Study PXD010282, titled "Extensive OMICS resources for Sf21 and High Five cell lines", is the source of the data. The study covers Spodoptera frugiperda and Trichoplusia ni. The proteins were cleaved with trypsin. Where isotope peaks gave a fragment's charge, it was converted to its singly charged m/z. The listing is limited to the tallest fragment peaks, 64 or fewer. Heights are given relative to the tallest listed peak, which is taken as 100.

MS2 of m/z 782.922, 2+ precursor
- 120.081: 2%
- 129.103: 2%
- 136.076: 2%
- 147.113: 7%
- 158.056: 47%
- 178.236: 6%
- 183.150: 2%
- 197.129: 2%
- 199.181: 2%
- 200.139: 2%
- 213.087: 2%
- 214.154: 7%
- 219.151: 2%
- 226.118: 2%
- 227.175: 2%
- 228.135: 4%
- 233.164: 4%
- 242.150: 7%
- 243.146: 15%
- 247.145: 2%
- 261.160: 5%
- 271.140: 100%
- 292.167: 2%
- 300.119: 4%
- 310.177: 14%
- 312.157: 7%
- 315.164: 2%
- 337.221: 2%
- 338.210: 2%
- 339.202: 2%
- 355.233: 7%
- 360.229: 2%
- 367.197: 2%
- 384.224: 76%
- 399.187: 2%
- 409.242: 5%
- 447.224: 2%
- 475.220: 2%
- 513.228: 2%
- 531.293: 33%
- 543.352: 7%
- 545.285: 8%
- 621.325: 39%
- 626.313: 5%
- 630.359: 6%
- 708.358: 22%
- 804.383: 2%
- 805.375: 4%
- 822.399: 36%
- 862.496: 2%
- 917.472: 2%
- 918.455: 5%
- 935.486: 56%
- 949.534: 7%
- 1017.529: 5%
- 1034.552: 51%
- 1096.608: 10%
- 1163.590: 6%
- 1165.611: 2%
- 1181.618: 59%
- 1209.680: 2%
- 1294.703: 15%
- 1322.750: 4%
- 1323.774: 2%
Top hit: (+43.01)-NILFVINSPDVYK - probable, 90%
Modifications: carbamylation on the N-terminus; Formula: C73H113N17O21; Calculated mass: 1563.8297 Da; Precursor neutral mass: 1563.829 Da; Order taken from the database: P9-D10
Marked peaks: 271.14: b2 | 384.22: b3 | 1181.62: y10 | 935.49: y8 | 1034.55: y9 | 158.06: b1 | 621.33: y5 | 822.40: y7 | 531.29: b4 | 708.36: y6 | 1294.70: y11 | 243.15: a2 | 310.18: y2 | 147.11: y1 | 312.16: internal-PDV | 630.36: b5 | 918.46: y8-NH3 | 1017.53: y9-NH3 | 409.24: y3 | 261.16: internal-LF | 805.38: y7-NH3 | 300.12: internal-SPD | 228.14: internal-IN | 233.16: internal-LF-CO | 399.19: internal-SPDV | 367.20: b3-NH3 | 120.08: F immonium | 199.18: internal-IL-CO | 227.18: internal-IL | 804.38: y7-H2O | 129.10: y1-H2O | 247.15: internal-FV | 360.23: internal-LFV | 200.14: internal-IN-CO | 213.09: internal-PD | 917.47: y8-H2O | 292.17: y2-H2O | 315.16: internal-INS | 475.22: internal-PDVY | 136.08: Y immonium | 219.15: internal-FV-CO